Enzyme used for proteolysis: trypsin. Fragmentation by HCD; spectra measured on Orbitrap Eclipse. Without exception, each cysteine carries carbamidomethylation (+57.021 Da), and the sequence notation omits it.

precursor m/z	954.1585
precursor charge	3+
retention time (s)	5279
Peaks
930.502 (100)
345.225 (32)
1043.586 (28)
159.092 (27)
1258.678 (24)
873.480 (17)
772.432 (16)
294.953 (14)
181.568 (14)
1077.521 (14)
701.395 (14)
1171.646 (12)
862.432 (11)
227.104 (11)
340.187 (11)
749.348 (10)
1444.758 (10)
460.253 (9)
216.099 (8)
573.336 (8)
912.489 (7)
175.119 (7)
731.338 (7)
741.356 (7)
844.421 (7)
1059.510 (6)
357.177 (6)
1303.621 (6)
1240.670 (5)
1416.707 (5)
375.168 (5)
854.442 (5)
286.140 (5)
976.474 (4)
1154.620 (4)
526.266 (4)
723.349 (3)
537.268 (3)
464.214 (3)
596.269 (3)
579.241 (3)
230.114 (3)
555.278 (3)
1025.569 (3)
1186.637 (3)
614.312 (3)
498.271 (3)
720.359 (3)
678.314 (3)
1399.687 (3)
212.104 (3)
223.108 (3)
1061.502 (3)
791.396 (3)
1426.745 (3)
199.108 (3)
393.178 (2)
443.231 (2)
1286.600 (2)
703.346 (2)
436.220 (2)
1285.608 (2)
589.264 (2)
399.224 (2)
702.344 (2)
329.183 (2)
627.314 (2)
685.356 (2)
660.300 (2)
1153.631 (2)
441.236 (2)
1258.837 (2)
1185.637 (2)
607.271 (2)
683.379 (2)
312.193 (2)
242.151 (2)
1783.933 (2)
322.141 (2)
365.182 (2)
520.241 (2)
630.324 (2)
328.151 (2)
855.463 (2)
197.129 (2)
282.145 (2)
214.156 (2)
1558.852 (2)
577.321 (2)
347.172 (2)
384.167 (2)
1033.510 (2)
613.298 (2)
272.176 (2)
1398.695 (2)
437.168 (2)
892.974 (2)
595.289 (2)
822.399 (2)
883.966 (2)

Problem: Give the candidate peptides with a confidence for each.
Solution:
* AASYADK[Acetyl]INTPELWSQIGTAQLDGLR [very strong, 99%]

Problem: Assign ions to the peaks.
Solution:
- immonium W, 159.092
- y1, 175.119
- TP internal, 199.108
- b3-H2O, 212.104
- QI-CO internal, 214.156
- NT internal, 216.099
- PE internal, 227.104
- b3, 230.114
- QI internal, 242.151
- DK[Acetyl] internal, 286.140
- ASY internal, 322.141
- TPE internal, 328.151
- INT internal, 329.183
- PEL internal, 340.187
- y3, 345.225
- ADK[Acetyl] internal, 357.177
- a4, 365.182
- b4-H2O, 375.168
- b4, 393.178
- DK[Acetyl]I internal, 399.224
- a5, 436.220
- SYAD internal, 437.168
- TPEL internal, 441.236
- y4-NH3, 443.231
- y4, 460.253
- b5, 464.214
- YADK[Acetyl] internal, 520.241
- PELW internal, 526.266
- y5, 573.336
- y11-H2O²⁺, 577.321
- b6, 579.241
- PELWS internal, 613.298
- y6-H2O, 683.379
- y6, 701.395
- b7-H2O, 731.338
- PELWSQ internal, 741.356
- b7, 749.348
- y7, 772.432
- b8-H2O, 844.421
- y8-H2O, 855.463
- b8, 862.432
- y8, 873.480
- y16-NH3²⁺, 883.966
- y9-H2O, 912.489
- y9, 930.502
- b9, 976.474
- y10-H2O, 1025.569
- y10, 1043.586
- b10-H2O, 1059.510
- b10, 1077.521
- y11-H2O, 1153.631
- y11-NH3, 1154.620
- y11, 1171.646
- y12-H2O, 1240.670
- y12, 1258.678
- b12-H2O, 1285.608
- b12-NH3, 1286.600
- b12, 1303.621
- b13-H2O, 1398.695
- b13-NH3, 1399.687
- b13, 1416.707
- y13-H2O, 1426.745
- y13, 1444.758
- y16, 1783.933

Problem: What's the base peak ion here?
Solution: m/z: 930.502 | Ion: y9 | Description: the last 9 residues (GTAQLDGLR), charge 1+

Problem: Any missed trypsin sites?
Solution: Count: 0.

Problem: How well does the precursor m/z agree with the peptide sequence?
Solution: Compared with the calculated m/z (954.1540), the error amounts to +4.7 ppm.

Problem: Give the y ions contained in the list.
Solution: y1, y3, y4, y5, y6, y7, y8, y9, y10, y11, y12, y13 and y16.